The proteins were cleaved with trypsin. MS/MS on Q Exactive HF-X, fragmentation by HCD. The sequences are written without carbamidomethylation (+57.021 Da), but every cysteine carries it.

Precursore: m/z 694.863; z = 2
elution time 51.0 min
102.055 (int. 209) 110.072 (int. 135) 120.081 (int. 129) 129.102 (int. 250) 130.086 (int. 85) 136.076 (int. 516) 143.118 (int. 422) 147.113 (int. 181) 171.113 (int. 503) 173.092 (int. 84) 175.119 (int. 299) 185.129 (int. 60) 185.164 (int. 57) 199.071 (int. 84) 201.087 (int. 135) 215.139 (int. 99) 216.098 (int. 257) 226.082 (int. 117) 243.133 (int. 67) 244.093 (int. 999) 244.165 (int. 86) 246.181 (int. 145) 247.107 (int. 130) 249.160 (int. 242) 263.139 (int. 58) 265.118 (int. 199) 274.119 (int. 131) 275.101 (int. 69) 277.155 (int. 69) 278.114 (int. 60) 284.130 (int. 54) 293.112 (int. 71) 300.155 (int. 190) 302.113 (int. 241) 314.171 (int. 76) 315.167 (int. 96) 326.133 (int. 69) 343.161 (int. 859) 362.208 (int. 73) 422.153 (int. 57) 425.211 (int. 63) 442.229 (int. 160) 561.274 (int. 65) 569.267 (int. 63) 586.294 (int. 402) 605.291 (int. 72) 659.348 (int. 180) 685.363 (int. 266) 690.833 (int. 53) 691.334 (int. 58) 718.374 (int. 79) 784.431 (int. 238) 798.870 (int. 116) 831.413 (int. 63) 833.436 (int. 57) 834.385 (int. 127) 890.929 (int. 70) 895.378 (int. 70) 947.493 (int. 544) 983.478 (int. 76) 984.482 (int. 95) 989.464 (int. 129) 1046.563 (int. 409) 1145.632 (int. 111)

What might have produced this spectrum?
NEVVYVVPQADR (confidence 99%)

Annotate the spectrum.
immonium E	102.055
immonium Y	136.076
y1	175.119
a2	216.098
b2-H2O	226.082
b2	244.093
int(VY)	263.139
a3	315.167
b3-NH3	326.133
b3	343.161
int(VVY)	362.208
b4	442.229
y5-NH3	569.267
y5	586.294
b5	605.291
y6	685.363
y7	784.431
y8	947.493
y9	1046.563
y10	1145.632